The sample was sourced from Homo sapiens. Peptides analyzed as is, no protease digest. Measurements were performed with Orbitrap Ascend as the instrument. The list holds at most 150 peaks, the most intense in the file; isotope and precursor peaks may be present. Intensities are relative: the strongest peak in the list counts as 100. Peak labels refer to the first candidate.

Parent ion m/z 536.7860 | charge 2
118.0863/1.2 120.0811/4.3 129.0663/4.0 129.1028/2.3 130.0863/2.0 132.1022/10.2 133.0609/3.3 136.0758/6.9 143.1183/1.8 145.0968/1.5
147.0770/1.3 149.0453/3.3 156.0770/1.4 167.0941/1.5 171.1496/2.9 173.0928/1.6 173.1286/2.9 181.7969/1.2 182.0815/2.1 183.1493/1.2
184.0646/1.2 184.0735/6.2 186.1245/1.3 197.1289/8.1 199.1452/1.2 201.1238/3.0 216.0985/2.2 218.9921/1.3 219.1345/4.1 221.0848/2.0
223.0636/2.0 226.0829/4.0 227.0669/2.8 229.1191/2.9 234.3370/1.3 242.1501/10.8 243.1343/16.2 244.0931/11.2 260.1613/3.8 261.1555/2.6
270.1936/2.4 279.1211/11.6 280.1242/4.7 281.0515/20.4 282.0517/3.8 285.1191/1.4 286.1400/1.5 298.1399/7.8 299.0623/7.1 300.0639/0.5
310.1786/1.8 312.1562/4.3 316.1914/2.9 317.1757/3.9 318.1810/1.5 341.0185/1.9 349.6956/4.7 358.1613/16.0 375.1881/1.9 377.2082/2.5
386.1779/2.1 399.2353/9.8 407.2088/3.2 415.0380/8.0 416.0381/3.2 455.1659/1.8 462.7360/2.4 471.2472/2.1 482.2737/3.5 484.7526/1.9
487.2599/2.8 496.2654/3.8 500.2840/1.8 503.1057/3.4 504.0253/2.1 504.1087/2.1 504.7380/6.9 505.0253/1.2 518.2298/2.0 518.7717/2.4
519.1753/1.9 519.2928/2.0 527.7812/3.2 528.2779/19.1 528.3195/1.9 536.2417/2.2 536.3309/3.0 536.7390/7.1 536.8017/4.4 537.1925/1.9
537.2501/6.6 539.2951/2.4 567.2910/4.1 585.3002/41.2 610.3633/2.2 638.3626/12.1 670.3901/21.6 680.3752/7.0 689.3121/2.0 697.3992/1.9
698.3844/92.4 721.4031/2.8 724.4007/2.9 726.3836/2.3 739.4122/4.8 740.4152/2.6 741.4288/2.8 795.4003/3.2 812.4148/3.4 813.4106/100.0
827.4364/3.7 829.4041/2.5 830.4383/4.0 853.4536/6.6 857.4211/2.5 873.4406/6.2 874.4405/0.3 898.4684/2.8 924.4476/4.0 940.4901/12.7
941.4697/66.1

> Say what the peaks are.
  132.10 y1
  201.12 internal LD-CO
  216.10 internal DQ-CO
  229.12 internal LD
  242.15 y2-H2O
  243.13 y2-NH3
  244.09 internal DQ
  260.16 y2
  270.19 b2
  286.14 internal GLD
  349.70 b6^2+
  358.16 y3-NH3
  375.19 y3
  399.24 b3
  407.21 b7^2+
  500.28 a4
  527.78 precursor-H2O^2+
  528.28 b4
  567.29 b5-H2O
  585.30 b5
  670.39 a6
  680.38 b6-H2O
  698.38 b6
  795.40 b7-H2O
  813.41 b7
  924.45 b8-NH3
  941.47 b8

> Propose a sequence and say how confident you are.
RIEEGLDQI
Confidence: confident, 98%
Other candidates: none close

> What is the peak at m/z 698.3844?
For m/z 698.3844, the assignment is b6: the first 6 residues (RIEEGL), charge 1+.

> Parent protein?
Synaptosomal-associated protein 23 (SNAP23, O00161), residues 54 to 62.

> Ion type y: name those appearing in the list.
y1, y2 and y3.